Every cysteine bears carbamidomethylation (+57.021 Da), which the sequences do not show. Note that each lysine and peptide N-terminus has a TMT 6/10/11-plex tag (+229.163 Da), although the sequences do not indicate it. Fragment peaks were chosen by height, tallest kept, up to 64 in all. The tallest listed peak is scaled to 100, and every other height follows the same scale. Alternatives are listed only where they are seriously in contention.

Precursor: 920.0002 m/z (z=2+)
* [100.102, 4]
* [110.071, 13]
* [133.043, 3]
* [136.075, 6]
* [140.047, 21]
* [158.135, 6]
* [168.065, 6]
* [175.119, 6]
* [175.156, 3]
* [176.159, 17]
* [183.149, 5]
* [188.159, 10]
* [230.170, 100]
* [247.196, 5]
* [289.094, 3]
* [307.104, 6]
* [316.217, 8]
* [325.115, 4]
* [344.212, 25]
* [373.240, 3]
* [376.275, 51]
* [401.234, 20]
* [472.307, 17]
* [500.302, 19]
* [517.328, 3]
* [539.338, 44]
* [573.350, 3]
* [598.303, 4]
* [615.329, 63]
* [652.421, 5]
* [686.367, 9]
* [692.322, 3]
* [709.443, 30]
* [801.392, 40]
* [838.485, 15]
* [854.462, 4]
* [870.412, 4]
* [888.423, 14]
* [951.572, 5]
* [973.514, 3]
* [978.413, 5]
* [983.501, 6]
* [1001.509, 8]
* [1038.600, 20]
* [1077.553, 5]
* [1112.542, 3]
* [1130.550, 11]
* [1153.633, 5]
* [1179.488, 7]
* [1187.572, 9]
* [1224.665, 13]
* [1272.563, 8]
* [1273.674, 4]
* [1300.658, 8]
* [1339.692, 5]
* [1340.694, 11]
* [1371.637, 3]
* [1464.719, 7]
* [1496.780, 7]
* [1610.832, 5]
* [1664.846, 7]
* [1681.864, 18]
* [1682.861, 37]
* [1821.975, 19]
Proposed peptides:
  NGVDADSIEGIYK (secure, 99%)
PTMs: only the fixed ones
Formula: C75[13C]8H133N17[15N]2O27
Calculated monoisotopic mass: 1837.9827 Da
Mass error: +1.7 ppm
Share of listed intensity explained: 68%
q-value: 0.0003
Protein match: Large ribosomal subunit protein uL18 (NEMVEDRAFT_v1g179973, A7RMX8)
Organism: Nematostella vectensis
Fragment annotation: {"immonium Y": 136.075, "tag ion": 230.170, "a1": 316.217, "b1": 344.212, "a2": 373.240, "y1": 376.275, "b2": 401.234, "a3": 472.307, "b3": 500.302, "y2": 539.338, "b4-NH3": 598.303, "b4": 615.329, "y3": 652.421, "b5": 686.367, "y4": 709.443, "b6": 801.392, "y5": 838.485, "b7-H2O": 870.412, "b7": 888.423, "y6": 951.572, "a8": 973.514, "b8-H2O": 983.501, "b8": 1001.509, "y7": 1038.600, "b9-H2O": 1112.542, "b9": 1130.550, "y8": 1153.633, "b10": 1187.572, "y9": 1224.665, "b11": 1300.658, "y10": 1339.692}

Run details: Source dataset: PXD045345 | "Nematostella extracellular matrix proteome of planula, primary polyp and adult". The sample was prepared from Nematostella vectensis. Experimental condition: material: decellularized mesoglea (extracellular matrix). Protease: trypsin. Source instrument: Q Exactive.